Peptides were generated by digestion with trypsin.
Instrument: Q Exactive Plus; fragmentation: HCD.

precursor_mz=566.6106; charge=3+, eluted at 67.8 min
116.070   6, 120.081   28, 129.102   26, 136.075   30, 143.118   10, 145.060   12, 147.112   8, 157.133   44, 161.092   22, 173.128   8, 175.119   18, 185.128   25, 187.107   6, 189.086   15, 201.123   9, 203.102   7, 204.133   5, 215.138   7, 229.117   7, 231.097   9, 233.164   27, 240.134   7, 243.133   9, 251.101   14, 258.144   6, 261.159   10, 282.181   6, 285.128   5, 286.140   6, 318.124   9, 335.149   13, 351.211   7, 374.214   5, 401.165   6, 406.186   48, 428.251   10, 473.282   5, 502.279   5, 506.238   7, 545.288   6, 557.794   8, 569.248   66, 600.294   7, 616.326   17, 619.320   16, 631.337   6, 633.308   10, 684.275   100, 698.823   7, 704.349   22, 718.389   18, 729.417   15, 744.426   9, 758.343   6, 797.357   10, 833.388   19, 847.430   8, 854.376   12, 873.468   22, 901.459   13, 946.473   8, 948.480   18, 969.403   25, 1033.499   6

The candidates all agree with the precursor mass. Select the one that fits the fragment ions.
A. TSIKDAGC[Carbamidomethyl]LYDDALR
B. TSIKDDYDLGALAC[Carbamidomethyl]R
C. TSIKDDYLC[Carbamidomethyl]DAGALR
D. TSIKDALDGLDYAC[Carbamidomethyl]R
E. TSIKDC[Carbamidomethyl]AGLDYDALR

D, namely TSIKDALDGLDYAC[Carbamidomethyl]R. b and y ions matched to peaks: 7 for A, 6 for B, 4 for C, 15 for D and 6 for E.

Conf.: 0.99
Peaks accounted for:
136.075 Imm-Y
157.133 int(AL-CO)
161.092 a2
173.128 int(SI-CO)
175.119 y1
185.128 int(AL)
189.086 b2
201.123 int(SI)
229.117 int(LD)
285.128 y4(2+)
286.140 int(LDG)
318.124 y2-NH3
335.149 y2
401.165 int(DGLD)
406.186 y3
428.251 int(IKDA)
545.288 b5
569.248 y4
616.326 b6
684.275 y5
698.823 y12(2+)
729.417 b7
797.357 y6
854.376 y7
873.468 a9
901.459 b9
969.403 y8